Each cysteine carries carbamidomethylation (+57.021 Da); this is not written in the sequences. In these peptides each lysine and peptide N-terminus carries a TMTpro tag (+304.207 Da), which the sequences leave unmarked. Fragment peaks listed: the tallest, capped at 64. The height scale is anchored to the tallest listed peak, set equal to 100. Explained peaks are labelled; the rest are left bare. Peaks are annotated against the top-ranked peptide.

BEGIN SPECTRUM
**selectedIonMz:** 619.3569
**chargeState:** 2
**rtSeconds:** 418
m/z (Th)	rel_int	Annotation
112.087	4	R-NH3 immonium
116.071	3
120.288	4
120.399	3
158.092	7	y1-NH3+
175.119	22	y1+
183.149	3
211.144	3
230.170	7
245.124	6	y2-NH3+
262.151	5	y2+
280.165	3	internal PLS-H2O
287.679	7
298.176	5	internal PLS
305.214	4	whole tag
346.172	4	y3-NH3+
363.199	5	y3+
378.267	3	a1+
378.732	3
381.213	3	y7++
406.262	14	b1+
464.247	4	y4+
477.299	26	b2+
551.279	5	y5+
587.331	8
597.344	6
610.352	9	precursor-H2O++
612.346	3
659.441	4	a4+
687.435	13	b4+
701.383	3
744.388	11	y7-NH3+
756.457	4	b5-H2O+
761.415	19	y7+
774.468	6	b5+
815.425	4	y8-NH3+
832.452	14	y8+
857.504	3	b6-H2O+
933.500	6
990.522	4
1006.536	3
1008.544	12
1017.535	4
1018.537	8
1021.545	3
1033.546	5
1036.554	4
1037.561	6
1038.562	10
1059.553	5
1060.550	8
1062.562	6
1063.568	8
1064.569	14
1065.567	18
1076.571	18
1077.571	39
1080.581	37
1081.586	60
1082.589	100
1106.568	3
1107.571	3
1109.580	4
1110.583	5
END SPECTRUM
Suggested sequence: TAPLSTTSR
Conf.: almost certain
Modifications: only the fixed ones | Elemental formula: C46[13C]7H93N13[15N]2O18 | Precursor error: -0.5 ppm | Share of listed intensity explained: 32% | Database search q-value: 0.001 | Protein match: Sarcoplasmic/endoplasmic reticulum calcium ATPase 3 (Atp2a3, Q64518)

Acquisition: The sample was taken from Mus musculus. Sample details: material: hematopoietic progenitor cells; extract: total proteome; mixed genotypes: Csnk1a1 wild type, heterozygous floxed, haploinsufficient, E98V mutant; fraction: 28. Digestion: trypsin. For these measurements the instrument was Orbitrap Exploris 480 and fragmentation was done by HCD.